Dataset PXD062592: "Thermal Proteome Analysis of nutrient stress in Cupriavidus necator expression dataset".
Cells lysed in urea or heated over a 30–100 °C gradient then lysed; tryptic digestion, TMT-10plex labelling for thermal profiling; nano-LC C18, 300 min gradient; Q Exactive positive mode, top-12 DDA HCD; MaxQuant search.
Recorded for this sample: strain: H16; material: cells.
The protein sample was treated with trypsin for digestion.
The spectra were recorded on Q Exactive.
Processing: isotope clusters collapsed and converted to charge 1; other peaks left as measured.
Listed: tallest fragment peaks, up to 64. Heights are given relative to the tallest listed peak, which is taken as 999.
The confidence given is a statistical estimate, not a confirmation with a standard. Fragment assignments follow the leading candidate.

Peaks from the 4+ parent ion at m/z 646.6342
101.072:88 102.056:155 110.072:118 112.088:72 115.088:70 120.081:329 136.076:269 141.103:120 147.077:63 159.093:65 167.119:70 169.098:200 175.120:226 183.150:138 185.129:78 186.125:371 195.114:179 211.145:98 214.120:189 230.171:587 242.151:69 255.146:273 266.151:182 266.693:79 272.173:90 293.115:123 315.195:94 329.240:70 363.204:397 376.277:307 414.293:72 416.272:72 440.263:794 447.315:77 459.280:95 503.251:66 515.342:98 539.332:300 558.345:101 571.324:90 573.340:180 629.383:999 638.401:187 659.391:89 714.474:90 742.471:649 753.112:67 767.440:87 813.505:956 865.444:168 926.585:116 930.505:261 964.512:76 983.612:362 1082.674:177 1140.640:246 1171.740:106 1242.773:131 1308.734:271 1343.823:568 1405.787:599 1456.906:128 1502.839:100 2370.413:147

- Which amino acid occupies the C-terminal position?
  Lysine (K).

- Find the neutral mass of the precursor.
  That works out to 2582.508 Da: (m/z − 1.00728) × 4.

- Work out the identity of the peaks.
  101.072 imm. Q | 102.056 imm. E | 112.088 imm. R-NH3 | 186.125 a2+ | 214.120 b2+ | 230.171 whole tag | 266.693 y2++ | 376.277 y1+ | 753.112 y16+++ | 813.505 b5+ | 1171.740 y8+ | 1242.773 y9+ | 1343.823 y10+ | 1456.906 y11+ | 2370.413 y17+

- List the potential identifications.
  1) NVLK[+229.1629]EGEQITALVVNVDRK[+229.1629] - almost certain, 98%

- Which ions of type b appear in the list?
  b2 and b5.

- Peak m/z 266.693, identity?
  m/z 266.693, ion y2++, the last 2 residues (RK), charge 2+.

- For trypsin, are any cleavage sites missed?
  Yes, 2: after K4 and R18.